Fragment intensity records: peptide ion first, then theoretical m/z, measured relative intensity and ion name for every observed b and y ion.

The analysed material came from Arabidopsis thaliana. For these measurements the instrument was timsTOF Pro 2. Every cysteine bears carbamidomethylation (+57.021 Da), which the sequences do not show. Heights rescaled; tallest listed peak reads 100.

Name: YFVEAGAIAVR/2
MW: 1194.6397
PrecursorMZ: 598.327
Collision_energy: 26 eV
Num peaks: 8
311.1390 100 b2
345.2245 60 y3
410.2074 65 b3
458.3085 89 y4
586.3671 25 y6
657.4042 80 y7
786.4468 77 y8
885.5153 58 y9

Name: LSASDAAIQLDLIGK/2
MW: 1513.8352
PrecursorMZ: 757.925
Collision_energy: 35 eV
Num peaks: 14
317.2183 100 y3
430.3024 61 y4
545.2566 90 b6
616.2937 74 b7
658.4134 43 y6
729.3777 53 b8
786.4720 7 y7
857.4363 30 b9
899.5560 79 y8
970.5931 33 y9
1041.6302 75 y10
1085.5474 75 b11
1156.6572 55 y11
1314.7263 56 y13

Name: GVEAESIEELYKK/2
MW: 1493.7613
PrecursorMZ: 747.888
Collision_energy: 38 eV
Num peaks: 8
357.1768 96 b4
573.2515 46 b6
680.3978 100 y5
809.4404 42 y6
922.5244 76 y7
1009.5565 48 y8
1138.5990 52 y9
1209.6361 65 y10

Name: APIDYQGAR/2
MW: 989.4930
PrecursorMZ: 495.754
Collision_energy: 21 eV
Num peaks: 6
397.2082 74 b4
431.2361 26 y4
560.2715 21 b5
594.2994 80 y5
709.3264 100 y6
822.4105 72 y7

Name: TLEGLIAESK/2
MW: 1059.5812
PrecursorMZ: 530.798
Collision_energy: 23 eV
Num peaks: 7
434.2245 49 y4
514.2872 43 b5
547.3086 34 y5
660.3926 62 y6
717.4141 57 y7
846.4567 100 y8
959.5408 57 y9

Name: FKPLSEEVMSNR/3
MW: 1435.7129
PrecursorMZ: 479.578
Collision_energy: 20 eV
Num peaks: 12
276.1707 55 b2
289.1619 78 y2
376.1939 95 y3
416.2160 96 b7++
507.2344 67 y4
581.2820 60 y10++
606.3028 46 y5
735.3454 65 y6
831.4247 75 b7
930.4931 24 b8
951.4200 100 y8
1161.5569 41 y10

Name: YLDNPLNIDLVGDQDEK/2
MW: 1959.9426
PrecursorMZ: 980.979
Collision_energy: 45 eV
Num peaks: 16
391.1823 96 y3
392.1816 43 b3
506.2245 37 b4
519.2409 52 y4
634.2679 57 y5
691.2893 100 y6
716.3614 61 b6
790.3577 55 y7
830.4043 60 b7
903.4418 40 y8
1018.4688 61 y9
1058.5153 17 b9
1131.5529 21 y10
1245.5957 36 y11
1358.6798 38 y12
1455.7325 8 y13